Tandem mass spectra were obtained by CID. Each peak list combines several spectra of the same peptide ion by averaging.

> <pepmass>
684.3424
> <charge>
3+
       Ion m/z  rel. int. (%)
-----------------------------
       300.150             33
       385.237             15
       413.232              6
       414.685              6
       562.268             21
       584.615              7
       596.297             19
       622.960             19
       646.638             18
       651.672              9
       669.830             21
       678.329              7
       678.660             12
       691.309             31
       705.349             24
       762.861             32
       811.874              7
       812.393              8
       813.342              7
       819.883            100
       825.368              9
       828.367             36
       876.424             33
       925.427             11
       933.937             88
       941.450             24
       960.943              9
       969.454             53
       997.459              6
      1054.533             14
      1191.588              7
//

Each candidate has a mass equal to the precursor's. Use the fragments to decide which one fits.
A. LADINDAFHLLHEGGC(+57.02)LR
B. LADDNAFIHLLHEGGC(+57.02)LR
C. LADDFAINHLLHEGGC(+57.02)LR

A, sequence LADINDAFHLLHEGGC(+57.02)LR. b and y ion matches: 18 for A, 13 for B and 13 for C.

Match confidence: high
Fragment matches:
| m/z | ion |
|---|---|
| 562.268 | y5 |
| 691.309 | y6 |
| 828.367 | y7 |
| 414.685 | y7++ |
| 941.450 | y8 |
| 1054.533 | y9 |
| 1191.588 | y10 |
| 596.297 | y10++ |
| 669.830 | y11++ |
| 705.349 | y12++ |
| 762.861 | y13++ |
| 819.883 | y14++ |
| 876.424 | y15++ |
| 584.615 | y15+++ |
| 933.937 | y16++ |
| 622.960 | y16+++ |
| 969.454 | y17++ |
| 646.638 | y17+++ |
| 300.150 | b3 |
| 413.232 | b4 |
| 997.459 | b9 |
| 925.427 | y16-NH3++ |
| 960.943 | y17-NH3++ |
| 385.237 | a4 |
| 678.329 | parent-H2O+++ |
| 678.660 | parent-NH3+++ |